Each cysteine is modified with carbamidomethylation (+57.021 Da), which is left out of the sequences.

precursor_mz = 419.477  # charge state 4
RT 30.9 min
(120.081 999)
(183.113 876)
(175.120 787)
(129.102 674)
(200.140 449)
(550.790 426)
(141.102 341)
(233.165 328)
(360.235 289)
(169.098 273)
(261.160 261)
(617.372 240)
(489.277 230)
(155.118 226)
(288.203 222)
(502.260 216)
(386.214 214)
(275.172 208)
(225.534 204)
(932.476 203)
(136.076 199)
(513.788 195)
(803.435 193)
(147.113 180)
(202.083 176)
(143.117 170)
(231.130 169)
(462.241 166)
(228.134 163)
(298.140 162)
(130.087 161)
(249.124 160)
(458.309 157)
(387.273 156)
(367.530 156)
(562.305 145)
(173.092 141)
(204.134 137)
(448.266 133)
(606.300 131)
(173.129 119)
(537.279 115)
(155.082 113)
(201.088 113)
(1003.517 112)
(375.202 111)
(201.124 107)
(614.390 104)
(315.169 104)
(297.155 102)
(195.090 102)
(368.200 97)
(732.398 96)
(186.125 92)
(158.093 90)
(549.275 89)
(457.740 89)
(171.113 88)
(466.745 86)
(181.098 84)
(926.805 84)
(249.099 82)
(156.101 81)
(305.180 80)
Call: FLNSLPAEADKEGKR, probability 0.99
Modified residues: none; Chemical formula: C73H119N21O24; Share of listed intensity explained: 41%; Backbone bonds with an ion: 12 of 14; Observed mass: 1673.879 Da
Peak annotations:
- 175.120: y1
- 360.235: y3
- 489.277: y4
- 617.372: y5
- 732.398: y6
- 803.435: y7
- 932.476: y8
- 466.745: y8(2+)
- 1003.517: y9
- 502.260: y9(2+)
- 550.790: y10(2+)
- 367.530: y10(3+)
- 261.160: b2
- 375.202: b3
- 462.241: b4
- 158.093: y1-17
- 457.740: y8-18(2+)
- 233.165: a2
- 297.155: internal LNS-18
- 298.140: internal PAE
- 315.169: internal LNS
- 120.081: imm F

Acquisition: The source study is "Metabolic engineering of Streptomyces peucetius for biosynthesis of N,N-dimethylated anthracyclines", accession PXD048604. The sample was taken from Streptomyces peucetius subsp. caesius. Proteolytic enzyme: trypsin. Fragmentation: HCD; instrument: Q Exactive HF.